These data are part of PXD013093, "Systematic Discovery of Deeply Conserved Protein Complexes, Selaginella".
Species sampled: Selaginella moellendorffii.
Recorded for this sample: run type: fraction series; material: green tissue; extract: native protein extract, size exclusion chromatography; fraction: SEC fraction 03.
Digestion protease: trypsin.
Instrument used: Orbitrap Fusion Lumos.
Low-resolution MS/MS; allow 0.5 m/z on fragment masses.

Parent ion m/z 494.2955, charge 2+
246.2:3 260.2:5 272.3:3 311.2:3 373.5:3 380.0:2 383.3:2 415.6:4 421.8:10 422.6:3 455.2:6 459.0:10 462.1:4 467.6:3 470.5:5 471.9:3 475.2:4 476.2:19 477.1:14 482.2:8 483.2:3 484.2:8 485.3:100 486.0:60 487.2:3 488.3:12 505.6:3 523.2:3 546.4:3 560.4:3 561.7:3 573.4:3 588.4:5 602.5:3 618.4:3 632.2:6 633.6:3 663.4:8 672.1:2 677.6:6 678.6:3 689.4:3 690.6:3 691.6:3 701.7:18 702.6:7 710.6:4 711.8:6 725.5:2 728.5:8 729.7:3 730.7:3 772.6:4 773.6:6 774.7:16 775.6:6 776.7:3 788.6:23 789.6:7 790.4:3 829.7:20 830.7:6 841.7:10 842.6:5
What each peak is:
* 260.2 = y2
* 373.5 = y3
* 701.7 = y6
* 772.6 = y7
* 829.7 = y8
* 459.0 = y9++
* 728.5 = b8
* 841.7 = b9
* 710.6 = b8-H2O
* 485.3 = prec-H2O++
* 702.6 = y6 M+1
* 729.7 = b8 M+1
* 830.7 = y8 M+1
* 842.6 = b9 M+1
Leading candidate: ASGASQLIIK
Chance of being right: 99%
Molecular formula: C43H78N12O14; Calculated mass: 986.5760 Da; Error: +0.4 ppm; Bonds covered: 7 of 9; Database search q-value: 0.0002; Neutral mass: 986.576 Da